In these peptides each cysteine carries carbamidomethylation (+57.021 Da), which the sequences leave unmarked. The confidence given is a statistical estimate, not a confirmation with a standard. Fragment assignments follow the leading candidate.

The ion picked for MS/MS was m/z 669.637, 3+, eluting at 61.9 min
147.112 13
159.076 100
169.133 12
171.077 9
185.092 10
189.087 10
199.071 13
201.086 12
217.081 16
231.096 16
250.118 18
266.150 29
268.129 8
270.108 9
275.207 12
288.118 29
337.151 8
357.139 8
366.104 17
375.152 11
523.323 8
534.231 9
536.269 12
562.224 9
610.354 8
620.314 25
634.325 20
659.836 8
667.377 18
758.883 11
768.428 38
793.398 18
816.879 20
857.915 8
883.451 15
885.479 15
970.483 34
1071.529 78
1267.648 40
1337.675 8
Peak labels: 147.112 (y1 +K) | 275.207 (y2 +K) | 523.323 (y4 +TF) | 610.354 (y5 +S) | 667.377 (y6 +G) | 768.428 (y7 +T) | 883.451 (y8 +D) | 970.483 (y9 +S) | 1071.529 (y10 +T) | 536.269 (y10++) | 1267.648 (y12 +PV) | 634.325 (y12++) | 816.879 (y15++ +PTS(+79.97)) | 159.076 (b2 +SA) | 288.118 (b3 +E) | 375.152 (b4 +S) | 270.108 (b3-H2O) | 357.139 (b4-H2O) | 171.077 (internal-TS-H2O) | 185.092 (internal-SP) | 189.087 (internal-TS) | 199.071 (internal-ES-H2O) | 201.086 (internal-AE) | 217.081 (internal-ES) | 366.104 (internal-PTS(+79.97)) | 562.224 (internal-PTS(+79.97)PV)
Candidate peptides:
  SAESPTS(+79.97)PVTSDTGSTFKK [high]
  SAESPT(+79.97)SPVTSDTGSTFKK [very low]
Elemental formula: C81H132N21O36P | Intensity explained: 75% | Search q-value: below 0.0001 | Neutral mass: 2005.889 Da

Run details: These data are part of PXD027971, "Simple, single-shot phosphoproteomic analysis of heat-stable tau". Organisms in this study: Macaca mulatta and Rattus norvegicus. Sample conditions: material: dorsolateral prefrontal cortex; time: 28.6 years of age; age group: aged; extract: heat-stable fraction, TiO2 phosphopeptide enrichment. The proteins underwent trypsin digestion. The mass spectrometer was Q Exactive.